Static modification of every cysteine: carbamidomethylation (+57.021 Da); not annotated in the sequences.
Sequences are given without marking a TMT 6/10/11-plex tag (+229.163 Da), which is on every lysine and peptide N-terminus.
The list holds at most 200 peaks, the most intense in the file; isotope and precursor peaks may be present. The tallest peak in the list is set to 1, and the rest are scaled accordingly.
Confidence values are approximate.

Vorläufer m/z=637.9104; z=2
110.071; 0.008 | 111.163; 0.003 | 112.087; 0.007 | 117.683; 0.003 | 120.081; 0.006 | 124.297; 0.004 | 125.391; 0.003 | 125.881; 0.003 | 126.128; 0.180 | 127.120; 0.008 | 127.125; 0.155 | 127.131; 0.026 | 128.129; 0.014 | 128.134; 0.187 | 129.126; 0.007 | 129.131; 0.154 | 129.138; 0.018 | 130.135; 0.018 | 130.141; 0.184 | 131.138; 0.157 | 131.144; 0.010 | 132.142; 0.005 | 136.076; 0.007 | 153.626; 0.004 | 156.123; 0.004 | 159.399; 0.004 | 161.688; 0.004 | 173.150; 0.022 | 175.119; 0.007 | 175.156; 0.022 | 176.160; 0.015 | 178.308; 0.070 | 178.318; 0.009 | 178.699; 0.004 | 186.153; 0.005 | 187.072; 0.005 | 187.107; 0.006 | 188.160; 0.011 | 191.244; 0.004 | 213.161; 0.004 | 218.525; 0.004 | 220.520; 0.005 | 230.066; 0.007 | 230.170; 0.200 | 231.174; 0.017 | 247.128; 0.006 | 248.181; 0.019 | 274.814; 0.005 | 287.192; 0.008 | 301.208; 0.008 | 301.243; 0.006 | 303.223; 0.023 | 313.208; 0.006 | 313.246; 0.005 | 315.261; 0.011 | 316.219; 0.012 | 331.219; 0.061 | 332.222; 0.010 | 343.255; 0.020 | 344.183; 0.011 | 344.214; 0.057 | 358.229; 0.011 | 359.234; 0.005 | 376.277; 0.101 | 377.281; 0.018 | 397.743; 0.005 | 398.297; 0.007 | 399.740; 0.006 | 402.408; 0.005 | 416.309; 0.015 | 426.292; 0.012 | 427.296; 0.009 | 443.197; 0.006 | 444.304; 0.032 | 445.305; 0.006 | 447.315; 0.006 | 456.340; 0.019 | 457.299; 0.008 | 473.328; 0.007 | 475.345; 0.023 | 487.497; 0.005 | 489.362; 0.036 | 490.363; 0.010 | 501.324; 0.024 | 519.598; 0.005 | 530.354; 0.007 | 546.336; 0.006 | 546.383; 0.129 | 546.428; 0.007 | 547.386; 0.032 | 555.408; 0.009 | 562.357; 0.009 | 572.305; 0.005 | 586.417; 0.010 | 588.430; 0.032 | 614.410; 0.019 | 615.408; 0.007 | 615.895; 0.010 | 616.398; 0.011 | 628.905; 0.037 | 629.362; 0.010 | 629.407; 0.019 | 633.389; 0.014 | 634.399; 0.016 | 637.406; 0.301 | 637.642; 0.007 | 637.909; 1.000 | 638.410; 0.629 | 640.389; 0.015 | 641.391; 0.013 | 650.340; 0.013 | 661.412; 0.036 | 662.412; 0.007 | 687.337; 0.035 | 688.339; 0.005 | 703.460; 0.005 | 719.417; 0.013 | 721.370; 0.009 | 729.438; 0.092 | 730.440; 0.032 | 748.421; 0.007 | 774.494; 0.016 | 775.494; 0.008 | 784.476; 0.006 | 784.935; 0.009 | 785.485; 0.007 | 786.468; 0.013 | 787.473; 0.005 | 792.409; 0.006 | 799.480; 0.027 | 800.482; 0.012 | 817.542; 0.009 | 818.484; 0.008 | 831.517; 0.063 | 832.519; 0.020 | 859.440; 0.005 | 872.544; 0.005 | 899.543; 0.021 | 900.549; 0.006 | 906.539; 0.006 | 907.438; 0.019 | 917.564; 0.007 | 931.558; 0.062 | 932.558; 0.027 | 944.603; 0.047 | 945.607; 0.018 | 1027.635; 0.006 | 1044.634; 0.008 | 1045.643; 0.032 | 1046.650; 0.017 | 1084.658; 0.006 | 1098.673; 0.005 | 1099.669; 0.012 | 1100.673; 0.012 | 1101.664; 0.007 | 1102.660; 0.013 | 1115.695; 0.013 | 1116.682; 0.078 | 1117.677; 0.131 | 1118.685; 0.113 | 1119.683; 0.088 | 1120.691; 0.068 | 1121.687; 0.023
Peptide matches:
  TIGLDGLK (0.99)
Modifications: only the fixed ones
Mass error: +4.0 ppm
Intensity explained: 67%
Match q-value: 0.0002
Observed mass: 1273.806 Da
Annotated peaks: [(637.909, "p++"), (638.410, "p++ isotope"), (230.170, "tag ion"), (128.134, "reporter"), (130.141, "reporter"), (126.128, "reporter"), (131.138, "reporter"), (127.125, "reporter"), (129.131, "reporter"), (546.383, "y3"), (376.277, "y1"), (729.438, "b5"), (831.517, "y6"), (331.219, "b1"), (944.603, "y7"), (628.905, "p-H2O++"), (661.412, "y4"), (489.362, "y2"), (730.440, "b5 isotope"), (444.304, "b2"), (547.386, "y3 isotope"), (127.131, "reporter"), (501.324, "b3"), (303.223, "a1"), (899.543, "b7"), (832.519, "y6 isotope"), (614.410, "b4"), (629.407, "p-H2O++ isotope"), (129.138, "reporter"), (945.607, "y7 isotope"), (130.135, "reporter"), (377.281, "y1 isotope"), (231.174, "tag ion isotope"), (774.494, "y5"), (416.309, "a2"), (128.129, "reporter"), (426.292, "b2-H2O"), (490.363, "y2 isotope"), (586.417, "a4"), (332.222, "b1 isotope"), (131.144, "reporter"), (775.494, "y5 isotope"), (127.120, "reporter"), (129.126, "reporter"), (662.412, "y4 isotope"), (615.408, "b4 isotope"), (473.328, "a3"), (445.305, "b2 isotope"), (900.549, "b7 isotope"), (132.142, "reporter isotope")]

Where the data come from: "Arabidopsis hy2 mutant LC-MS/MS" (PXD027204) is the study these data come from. The sample derives from Arabidopsis thaliana. Recorded for this sample: strain: Col-4; material: seedlings; genotype: wild type; medium: half-strength Murashige and Skoog, 1% sucrose, agar; fraction: 5. The peptides result from digestion with trypsin. Spectra were recorded on Orbitrap Fusion Lumos using HCD fragmentation.